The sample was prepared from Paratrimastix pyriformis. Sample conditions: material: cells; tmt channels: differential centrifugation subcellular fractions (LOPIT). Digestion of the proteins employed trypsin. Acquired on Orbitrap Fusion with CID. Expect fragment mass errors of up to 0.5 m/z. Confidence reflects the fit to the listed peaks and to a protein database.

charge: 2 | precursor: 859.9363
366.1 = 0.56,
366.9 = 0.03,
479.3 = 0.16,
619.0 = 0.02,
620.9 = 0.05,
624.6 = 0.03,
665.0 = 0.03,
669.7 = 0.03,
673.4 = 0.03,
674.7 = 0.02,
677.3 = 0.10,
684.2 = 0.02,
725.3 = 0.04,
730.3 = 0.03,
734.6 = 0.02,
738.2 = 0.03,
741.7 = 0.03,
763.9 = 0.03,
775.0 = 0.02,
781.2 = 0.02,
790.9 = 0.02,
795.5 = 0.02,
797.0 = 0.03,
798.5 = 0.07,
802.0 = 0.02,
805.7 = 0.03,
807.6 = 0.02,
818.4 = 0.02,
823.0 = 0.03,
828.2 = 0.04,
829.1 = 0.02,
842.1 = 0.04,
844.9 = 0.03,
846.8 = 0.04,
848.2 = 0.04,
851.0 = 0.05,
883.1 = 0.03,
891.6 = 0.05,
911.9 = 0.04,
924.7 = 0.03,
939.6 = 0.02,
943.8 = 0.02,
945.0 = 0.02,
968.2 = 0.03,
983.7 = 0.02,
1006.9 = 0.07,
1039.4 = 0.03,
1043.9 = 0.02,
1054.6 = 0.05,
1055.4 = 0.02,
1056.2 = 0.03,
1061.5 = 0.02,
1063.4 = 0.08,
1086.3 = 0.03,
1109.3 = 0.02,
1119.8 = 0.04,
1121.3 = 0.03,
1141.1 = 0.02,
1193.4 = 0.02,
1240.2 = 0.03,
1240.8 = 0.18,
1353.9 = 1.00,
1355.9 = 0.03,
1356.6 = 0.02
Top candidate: (tmt)-FLADSQYWLPSY
ID confidence: confident
Could also be: none in contention
PTMs: a TMT 6/10/11-plex tag on the N-terminus
Elemental formula: C81[13C]4H116N15[15N]O22
Theoretical neutral mass: 1717.8555 Da
Mass error: +1.5 ppm
Share of listed intensity explained: 53%
Backbone bonds with an ion: 4 of 11
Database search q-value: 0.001
Protein: 4-alpha-glucanotransferase (PAPYR_1866, A0ABQ8UTR8)
Location: 467-478
Organism: Paratrimastix pyriformis
Precursor neutral mass: 1717.858 Da
Cleavage: one end was not made by the enzyme
Order taken from the database: F1-Q6, P10-Y12
Ions assigned:
m/z 366.1: y3
m/z 479.3: y4
m/z 891.6: b6
m/z 1054.6: b7
m/z 1240.8: b8
m/z 1353.9: b9